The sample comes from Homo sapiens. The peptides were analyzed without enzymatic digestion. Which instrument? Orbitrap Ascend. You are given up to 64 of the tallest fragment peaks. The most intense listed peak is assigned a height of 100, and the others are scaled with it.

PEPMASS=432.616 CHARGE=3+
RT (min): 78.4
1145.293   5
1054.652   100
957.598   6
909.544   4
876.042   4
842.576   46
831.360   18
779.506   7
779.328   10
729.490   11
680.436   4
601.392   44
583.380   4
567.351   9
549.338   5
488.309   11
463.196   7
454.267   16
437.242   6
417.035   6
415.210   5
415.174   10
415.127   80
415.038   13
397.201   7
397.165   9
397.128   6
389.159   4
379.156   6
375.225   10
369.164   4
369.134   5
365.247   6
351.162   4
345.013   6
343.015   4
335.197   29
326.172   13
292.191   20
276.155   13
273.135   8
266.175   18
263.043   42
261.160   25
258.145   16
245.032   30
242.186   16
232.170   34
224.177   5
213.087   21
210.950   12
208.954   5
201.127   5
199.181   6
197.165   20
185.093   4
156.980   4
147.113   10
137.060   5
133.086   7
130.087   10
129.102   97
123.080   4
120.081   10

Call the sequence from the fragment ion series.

The precursor's neutral mass is 1294.826 Da, given m/z 432.616 and charge 3+.

Start at 19.018 (water plus a proton) and follow the y series from the C-terminus:
y1 147.113: +128.095 = K
y2 276.155: +129.042 = E
y3 375.225: +99.070 = V
y4 488.309: +113.084 = L/I
y5 601.392: +113.083 = L/I
y6 729.490: +128.098 = K
y7 842.576: +113.086 = L/I
y8 957.598: +115.022 = D
y9 1054.652: +97.054 = P
The last y ion falls 241.18 short of MH+, which corresponds to perhaps K + L/I (order unknown)

b fragments, read from the N-terminus, starting with one proton (1.007):
b2 242.186: +241.179 = perhaps K + L/I (order unknown)
b4 454.267: +212.081 = perhaps D + P (order unknown)
b5 567.351: +113.084 = L/I

What the steps support is <gap 241.179>PDLKLLVEK; they leave the rest open. Each L may be isoleucine.

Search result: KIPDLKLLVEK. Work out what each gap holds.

KI weighs 241.179, for the gap of 241.179.
Whole peptide: calculated 1294.822 Da, measured 1294.826.

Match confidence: near certain
Annotation: {"y1-H2O": 129.102, "y1-NH3": 130.087, "y1": 147.113, "b2-H2O": 224.177, "b2": 242.186, "y2-H2O": 258.145, "y2": 276.155, "y5-H2O++": 292.191, "int IPD": 326.172, "y6++": 365.247, "y3": 375.225, "b4-NH3": 437.242, "b4": 454.267, "y4": 488.309, "b5-H2O": 549.338, "b5": 567.351, "y5-H2O": 583.380, "y5": 601.392, "int PDLKLL": 680.436, "y6": 729.490, "y7": 842.576, "y8": 957.598, "y9": 1054.652}